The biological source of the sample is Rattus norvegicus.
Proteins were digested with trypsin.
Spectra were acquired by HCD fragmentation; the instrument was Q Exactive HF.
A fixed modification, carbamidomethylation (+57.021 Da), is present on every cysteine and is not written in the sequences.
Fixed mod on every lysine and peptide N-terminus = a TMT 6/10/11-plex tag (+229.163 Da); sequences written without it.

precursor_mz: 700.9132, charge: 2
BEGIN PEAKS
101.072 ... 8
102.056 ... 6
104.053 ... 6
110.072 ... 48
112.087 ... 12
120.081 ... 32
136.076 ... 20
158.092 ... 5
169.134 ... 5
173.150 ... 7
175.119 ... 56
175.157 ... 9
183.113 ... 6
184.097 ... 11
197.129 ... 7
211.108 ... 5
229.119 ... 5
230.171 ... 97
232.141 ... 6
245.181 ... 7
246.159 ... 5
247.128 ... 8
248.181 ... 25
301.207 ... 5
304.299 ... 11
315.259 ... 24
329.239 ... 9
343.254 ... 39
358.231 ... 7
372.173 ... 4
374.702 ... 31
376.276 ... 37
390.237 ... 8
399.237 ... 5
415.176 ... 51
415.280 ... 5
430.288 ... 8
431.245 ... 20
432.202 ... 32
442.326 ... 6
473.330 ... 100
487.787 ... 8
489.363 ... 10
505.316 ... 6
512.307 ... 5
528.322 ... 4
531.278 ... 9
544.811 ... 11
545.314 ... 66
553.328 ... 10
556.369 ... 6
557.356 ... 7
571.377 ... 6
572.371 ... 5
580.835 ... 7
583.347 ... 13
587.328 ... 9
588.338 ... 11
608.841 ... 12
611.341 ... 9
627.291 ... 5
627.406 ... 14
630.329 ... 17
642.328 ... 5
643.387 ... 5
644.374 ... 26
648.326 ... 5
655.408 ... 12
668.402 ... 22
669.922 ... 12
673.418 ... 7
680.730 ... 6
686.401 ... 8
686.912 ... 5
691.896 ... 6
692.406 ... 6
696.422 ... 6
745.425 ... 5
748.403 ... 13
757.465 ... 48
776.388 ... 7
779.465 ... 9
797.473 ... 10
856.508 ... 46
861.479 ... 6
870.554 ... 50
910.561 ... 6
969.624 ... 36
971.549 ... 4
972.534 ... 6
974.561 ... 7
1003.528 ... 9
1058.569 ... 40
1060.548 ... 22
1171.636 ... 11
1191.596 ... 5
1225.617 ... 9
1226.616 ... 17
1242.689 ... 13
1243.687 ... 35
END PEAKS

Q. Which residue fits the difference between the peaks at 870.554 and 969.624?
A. Observed difference: 99.070. Matching residue: valine (V). Residue mass: 99.068.

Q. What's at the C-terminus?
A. R, that is, arginine.

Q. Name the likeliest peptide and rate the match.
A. ISDVLLVPCR
How sure: very high
Alternative assignments: none close

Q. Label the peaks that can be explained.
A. y1 = 175.12 | y3 = 432.20 | y4 = 531.28 | y7 = 856.51 | y8 = 971.55 | y9 = 1058.57 | b1 = 343.25 | b2 = 430.29 | b3 = 545.31 | b4 = 644.37 | b5 = 757.47 | b6 = 870.55 | b7 = 969.62 | y1-17 = 158.09 | y3-17 = 415.18 | a1 = 315.26 | p-18(2+) = 691.90 | p-17(2+) = 692.41 | R-17 immonium = 112.09 | whole tag = 230.17

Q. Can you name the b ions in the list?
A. b1, b2, b3, b4, b5, b6 and b7.

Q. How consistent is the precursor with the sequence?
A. Compared with the calculated m/z (700.9103), the error amounts to +4.2 ppm.